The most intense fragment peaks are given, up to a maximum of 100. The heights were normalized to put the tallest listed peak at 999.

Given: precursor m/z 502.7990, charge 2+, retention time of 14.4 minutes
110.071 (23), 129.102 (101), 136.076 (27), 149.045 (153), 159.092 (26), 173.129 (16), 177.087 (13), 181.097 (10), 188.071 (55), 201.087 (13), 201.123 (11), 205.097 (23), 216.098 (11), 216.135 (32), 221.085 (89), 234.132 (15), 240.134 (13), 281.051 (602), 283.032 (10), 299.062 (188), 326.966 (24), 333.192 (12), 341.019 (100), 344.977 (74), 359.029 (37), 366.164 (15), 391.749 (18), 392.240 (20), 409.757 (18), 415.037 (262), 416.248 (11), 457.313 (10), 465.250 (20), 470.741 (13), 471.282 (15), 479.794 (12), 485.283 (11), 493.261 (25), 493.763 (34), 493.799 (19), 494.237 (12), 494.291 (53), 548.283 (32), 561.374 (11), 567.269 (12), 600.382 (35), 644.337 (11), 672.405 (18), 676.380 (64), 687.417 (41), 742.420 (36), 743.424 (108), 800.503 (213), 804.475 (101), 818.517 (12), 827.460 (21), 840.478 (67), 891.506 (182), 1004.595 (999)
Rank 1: LSKKSQKW (0.99)
Calculated mass: 1003.5815 Da
Neutral mass: 1003.583 Da
Residues the ladder does not order: S5-Q6
Assignments:
159.092 immonium W
173.129 a2
201.123 b2
205.097 y1
333.192 y2
391.749 b7-18^2
392.240 b7-17^2
457.313 b4
548.283 y4
672.405 b6
676.380 y5
800.503 b7
804.475 y6
891.506 y7
1004.595 p

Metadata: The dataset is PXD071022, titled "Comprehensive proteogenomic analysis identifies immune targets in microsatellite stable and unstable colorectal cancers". Taxon: Homo sapiens. Sample conditions: material: primary tumor tissue (colon); clinical group: colorectal adenocarcinoma; extract: HLA class I peptides (W6/32 immunoprecipitation). A protease was not used on the sample before the peptides were measured. Instrument: Orbitrap Ascend.